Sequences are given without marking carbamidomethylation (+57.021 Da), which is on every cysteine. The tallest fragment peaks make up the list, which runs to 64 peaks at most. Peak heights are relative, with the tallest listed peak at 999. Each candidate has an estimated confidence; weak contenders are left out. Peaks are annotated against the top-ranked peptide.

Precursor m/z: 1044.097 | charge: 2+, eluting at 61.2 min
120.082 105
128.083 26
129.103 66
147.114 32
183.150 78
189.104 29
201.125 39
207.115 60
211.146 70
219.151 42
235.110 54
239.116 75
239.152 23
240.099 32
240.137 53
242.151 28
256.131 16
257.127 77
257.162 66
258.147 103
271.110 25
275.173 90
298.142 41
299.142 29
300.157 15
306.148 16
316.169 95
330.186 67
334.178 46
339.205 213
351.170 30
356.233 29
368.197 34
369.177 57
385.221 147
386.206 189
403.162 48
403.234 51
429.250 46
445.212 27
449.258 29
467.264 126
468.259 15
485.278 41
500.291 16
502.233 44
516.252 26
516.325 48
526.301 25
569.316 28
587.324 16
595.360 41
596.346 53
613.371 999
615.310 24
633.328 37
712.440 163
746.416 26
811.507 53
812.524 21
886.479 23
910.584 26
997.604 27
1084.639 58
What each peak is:
y1	147.11
y2	275.17
y3	403.23
y5	613.37
y6	712.44
y7	811.51
y8	910.58
y9	997.60
y10	1084.64
b3	300.16
b6	633.33
b7	746.42
y1-18	129.10
y2-18	257.16
y2-17	258.15
y3-18	385.22
y3-17	386.21
y5-17	596.35
b4-18	369.18
b5-18	516.25
b6-18	615.31
b9-18	886.48
internal-PL-28	183.15
internal-LS	201.13
internal-SF-28	207.12
internal-PL	211.15
internal-SF	235.11
internal-LQ	242.15
internal-QQ	257.13
internal-SFV-18	316.17
internal-SFV	334.18
internal-PLQ	339.21
internal-PLQQ	467.26
immonium F	120.08
Sequence: ADLSFVLGTVSSVVVPLQQK
Est. probability: 99%
Next best: -
Backbone bonds with an ion: 12 of 19
Protein: Tectonic-1 (TCTN1, Q2MV58)
Residues: 342-361
Measured neutral mass: 2086.179 Da

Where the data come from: The sample under study is from Homo sapiens. The protein sample was treated with trypsin for digestion. Dissociation method: HCD.